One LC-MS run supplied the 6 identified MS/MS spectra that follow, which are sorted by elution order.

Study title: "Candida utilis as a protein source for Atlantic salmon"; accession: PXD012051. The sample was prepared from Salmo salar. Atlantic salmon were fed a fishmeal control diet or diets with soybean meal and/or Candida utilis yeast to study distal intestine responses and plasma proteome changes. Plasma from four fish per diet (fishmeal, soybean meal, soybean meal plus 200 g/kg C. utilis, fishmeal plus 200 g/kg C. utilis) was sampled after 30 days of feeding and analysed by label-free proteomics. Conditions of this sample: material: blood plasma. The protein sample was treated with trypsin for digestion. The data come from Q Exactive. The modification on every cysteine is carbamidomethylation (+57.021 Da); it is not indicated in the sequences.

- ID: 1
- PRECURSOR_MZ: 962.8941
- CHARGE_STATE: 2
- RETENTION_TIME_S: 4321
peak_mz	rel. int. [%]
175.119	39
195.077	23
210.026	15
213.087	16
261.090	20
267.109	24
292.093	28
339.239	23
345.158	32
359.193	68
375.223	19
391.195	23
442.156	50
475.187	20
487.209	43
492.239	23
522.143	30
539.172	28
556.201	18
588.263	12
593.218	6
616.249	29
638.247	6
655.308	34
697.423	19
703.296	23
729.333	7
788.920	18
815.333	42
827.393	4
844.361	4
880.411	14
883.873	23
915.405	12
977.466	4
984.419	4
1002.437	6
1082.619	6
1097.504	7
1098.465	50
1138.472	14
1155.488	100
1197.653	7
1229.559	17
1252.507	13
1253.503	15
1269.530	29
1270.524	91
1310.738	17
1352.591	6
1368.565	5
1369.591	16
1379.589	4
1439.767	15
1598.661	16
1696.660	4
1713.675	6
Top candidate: NPDNDVN[+0.9840]GPWCYTTDR, probability 95%
Elemental formula: C80H113N23O31S
Monoisotopic mass: 1923.7694 Da
Precursor mass error: +2.2 ppm
Share of listed intensity explained: 50%
Observed mass: 1923.774 Da
Stretches of unproven order: N1-P2, N4-D5, P9-W10, T14-D15
Fragment assignments: 175.119 (y(1)); 195.077 (b(2)-NH3); 213.087 (int. PD); 391.195 (y(3)); 442.156 (int. PDND); 492.239 (y(4)); 539.172 (b(5)-NH3); 556.201 (b(5)); 638.247 (b(6)-NH3); 655.308 (y(5)); 815.333 (y(6)); 1098.465 (y(8)); 1138.472 (y(9)-NH3); 1155.488 (y(9)); 1252.507 (y(10)-H2O); 1253.503 (y(10)-NH3); 1270.524 (y(10)); 1369.591 (y(11)); 1598.661 (y(13)); 1696.660 (y(14)-NH3); 1713.675 (y(14))

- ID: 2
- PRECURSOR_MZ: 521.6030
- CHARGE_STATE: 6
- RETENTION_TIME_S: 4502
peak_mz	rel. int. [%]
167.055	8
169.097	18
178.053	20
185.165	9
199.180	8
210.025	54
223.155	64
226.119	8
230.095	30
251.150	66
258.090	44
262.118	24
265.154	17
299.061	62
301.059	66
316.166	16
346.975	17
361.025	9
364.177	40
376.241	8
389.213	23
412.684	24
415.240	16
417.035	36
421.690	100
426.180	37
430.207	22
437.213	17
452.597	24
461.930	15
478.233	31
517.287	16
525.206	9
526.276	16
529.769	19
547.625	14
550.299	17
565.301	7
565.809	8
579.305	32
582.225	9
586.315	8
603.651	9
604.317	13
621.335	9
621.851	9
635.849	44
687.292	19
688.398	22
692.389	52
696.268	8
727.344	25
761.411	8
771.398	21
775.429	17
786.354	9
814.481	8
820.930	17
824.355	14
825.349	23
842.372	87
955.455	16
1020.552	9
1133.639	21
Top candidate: HIADLAGHKDVILPCPAFNVIN[+0.9840]GGSHAGNK via the M+1 peak, probability 90%
Elemental formula: C137H215N41O41S
Monoisotopic mass: 3122.5720 Da
Share of listed intensity explained: 64%
Observed mass: 3123.574 Da (M+1 peak)
Stretches of unproven order: H1-I2, A3-D4, G7-D10, P14-C15, P16-A17, F18-V20, G23-S25, A27-K30
Fragment assignments: 169.097 (int. PA); 223.155 (a(2)); 230.095 (int. PC-CO); 251.150 (b(2)); 258.090 (int. PC); 262.118 (int. FN); 316.166 (int. PAF); 364.177 (y(8)++); 389.213 (y(4)); 412.684 (y(9)-H2O++); 421.690 (y(9)++); 426.180 (int. PCPA); 430.207 (int. PAFN); 437.213 (b(4)); 461.930 (b(13)+++); 478.233 (y(10)++); 526.276 (y(5)); 529.769 (b(10)++); 547.625 (b(15)+++); 550.299 (b(5)); 579.305 (b(11)++); 603.651 (b(17)+++); 621.335 (b(6)); 635.849 (b(12)++); 687.292 (int. PCPAFN); 692.389 (b(13)++); 727.344 (y(8)); 761.411 (b(21)+++); 820.930 (b(15)++); 824.355 (y(9)-H2O); 825.349 (y(9)-NH3); 842.372 (y(9)); 955.455 (y(10))

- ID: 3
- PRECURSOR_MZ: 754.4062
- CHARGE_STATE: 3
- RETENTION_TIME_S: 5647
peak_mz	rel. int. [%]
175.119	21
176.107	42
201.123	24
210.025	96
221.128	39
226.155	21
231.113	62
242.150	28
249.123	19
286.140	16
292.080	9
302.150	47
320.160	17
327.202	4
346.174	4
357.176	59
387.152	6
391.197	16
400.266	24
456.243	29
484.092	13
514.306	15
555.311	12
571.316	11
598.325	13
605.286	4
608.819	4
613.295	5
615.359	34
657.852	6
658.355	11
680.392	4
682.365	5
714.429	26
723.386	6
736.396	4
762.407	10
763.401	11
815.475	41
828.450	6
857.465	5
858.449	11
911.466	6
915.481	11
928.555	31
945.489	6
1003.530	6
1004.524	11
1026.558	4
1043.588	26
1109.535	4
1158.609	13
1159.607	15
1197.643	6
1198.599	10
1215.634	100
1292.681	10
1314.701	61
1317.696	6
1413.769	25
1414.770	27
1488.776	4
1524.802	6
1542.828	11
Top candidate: FTAAVDIQVVGDDLTVTNPKR via the M+2 peak, probability 85% / FTAAVDIQ[+0.9840]VVGDDLTVTNPKR via the M+1 peak, probability 15%
Elemental formula: C99H163N27O33
Monoisotopic mass: 2258.1907 Da
Share of listed intensity explained: 73%
Observed mass: 2260.197 Da (M+2 peak)
Stretches of unproven order: F1-T2, V5-D6, I7-Q8, P19-K20
Fragment assignments for the first candidate: 175.119 (y(1)); 201.123 (int. TV); 221.128 (a(2)); 226.155 (int. PK); 231.113 (b(2)-H2O); 242.150 (int. IQ); 249.123 (b(2)); 286.140 (int. AVD); 302.150 (b(3)-H2O); 320.160 (b(3)); 327.202 (int. QVV); 357.176 (int. DIQ); 387.152 (int. VGDD); 391.197 (b(4)); 400.266 (y(3)); 456.243 (int. VDIQ); 514.306 (y(4)); 598.325 (y(5)-NH3); 605.286 (b(6)); 615.359 (y(5)); 657.852 (y(12)++); 658.355 (y(12)++ 13C); 714.429 (y(6)); 762.407 (y(14)-H2O++); 815.475 (y(7)); 928.555 (y(8)); 1026.558 (b(10)-H2O); 1043.588 (y(9)); 1158.609 (y(10)); 1159.607 (y(10) 13C); 1198.599 (b(12)-H2O); 1215.634 (y(11)); 1314.701 (y(12)); 1413.769 (y(13)); 1414.770 (y(13) 13C); 1524.802 (y(14)-NH3)

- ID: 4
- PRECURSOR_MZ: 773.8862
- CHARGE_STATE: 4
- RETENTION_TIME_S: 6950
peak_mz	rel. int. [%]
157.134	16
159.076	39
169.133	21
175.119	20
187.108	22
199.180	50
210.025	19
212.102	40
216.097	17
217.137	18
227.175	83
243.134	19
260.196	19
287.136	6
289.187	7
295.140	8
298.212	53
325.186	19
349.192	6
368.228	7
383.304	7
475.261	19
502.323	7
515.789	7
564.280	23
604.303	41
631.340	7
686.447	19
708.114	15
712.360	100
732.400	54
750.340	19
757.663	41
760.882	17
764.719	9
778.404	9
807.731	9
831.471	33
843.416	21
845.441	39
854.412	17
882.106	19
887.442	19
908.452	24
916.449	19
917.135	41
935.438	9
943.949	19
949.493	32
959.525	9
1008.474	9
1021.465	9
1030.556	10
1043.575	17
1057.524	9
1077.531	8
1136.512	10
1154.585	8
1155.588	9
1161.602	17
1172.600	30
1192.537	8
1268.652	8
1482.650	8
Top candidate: YGKDATNVGDEGGFAPNILENNEALELLK via the M+1 peak, probability 85%
Elemental formula: C135H211N35O48
Monoisotopic mass: 3090.5146 Da
Share of listed intensity explained: 11%
Observed mass: 3091.516 Da (M+1 peak)
Stretches of unproven order: Y1-K3, D4-N7, V8-D10, E11-A15, P16-L19, N21-E23, A24-L25, E26-L27, L28-K29
Fragment assignments: 260.196 (y(2)); 349.192 (b(3)); 502.323 (y(4)); 686.447 (y(6)); 750.340 (b(7)); 1021.465 (b(10)); 1043.575 (y(9)); 1155.588 (y(10)-NH3); 1172.600 (y(10)); 1482.650 (b(15))

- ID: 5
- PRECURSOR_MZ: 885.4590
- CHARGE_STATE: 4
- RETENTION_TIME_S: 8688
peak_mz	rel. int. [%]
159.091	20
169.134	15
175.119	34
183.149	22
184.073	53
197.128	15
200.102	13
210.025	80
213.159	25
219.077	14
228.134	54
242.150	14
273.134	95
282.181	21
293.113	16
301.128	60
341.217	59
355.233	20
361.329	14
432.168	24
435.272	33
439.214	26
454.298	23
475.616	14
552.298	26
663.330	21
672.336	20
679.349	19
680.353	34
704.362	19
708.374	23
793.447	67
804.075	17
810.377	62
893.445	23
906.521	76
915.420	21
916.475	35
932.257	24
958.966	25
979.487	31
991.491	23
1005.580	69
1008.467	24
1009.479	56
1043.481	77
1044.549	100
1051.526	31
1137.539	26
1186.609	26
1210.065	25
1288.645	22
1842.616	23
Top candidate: NWMNSLGVNPHVNHLYGDLADALVILQLYEK via the M+2 peak, probability 85%
Elemental formula: C161H246N42O46S
Monoisotopic mass: 3535.7922 Da
Share of listed intensity explained: 32%
Observed mass: 3537.807 Da (M+2 peak)
Stretches of unproven order: N1-W2, N4-A22, Y29-K31
Fragment assignments: 159.091 (immonium W); 273.134 (a(2)); 301.128 (b(2)); 355.233 (int. ILQ); 432.168 (b(3)); 439.214 (y(3)); 454.298 (int. VILQ); 552.298 (y(4)); 663.330 (y(5)-NH3); 680.353 (y(5)); 793.447 (y(6)); 906.521 (y(7)); 1005.580 (y(8)); 1210.065 (b(22)++)

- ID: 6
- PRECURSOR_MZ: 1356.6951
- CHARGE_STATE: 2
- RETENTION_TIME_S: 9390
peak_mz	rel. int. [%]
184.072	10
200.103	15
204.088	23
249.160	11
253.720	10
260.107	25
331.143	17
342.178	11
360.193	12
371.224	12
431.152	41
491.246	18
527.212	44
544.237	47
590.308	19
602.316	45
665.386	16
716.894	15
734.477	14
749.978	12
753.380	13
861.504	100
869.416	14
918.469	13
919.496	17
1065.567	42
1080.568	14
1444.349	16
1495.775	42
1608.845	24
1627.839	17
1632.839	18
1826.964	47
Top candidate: SDNNIQTIFAITEEFQPVYLELK, probability 90%
Elemental formula: C124H190N28O40
Monoisotopic mass: 2711.3694 Da
Precursor mass error: +2.3 ppm
Share of listed intensity explained: 57%
Observed mass: 2711.376 Da
Stretches of unproven order: S1-N4, Q6-I8, F9-A10, T12-Q16, P17-V18, Y19-K23
Fragment assignments: 342.178 (int. NNI); 360.193 (int. PVY); 371.224 (y(3)-H2O); 431.152 (b(4)); 527.212 (b(5)-NH3); 544.237 (b(5)); 602.316 (int. PVYLE); 665.386 (y(5)); 861.504 (y(7)); 869.416 (b(8)-NH3); 1495.775 (y(12)); 1608.845 (y(13)); 1826.964 (y(15))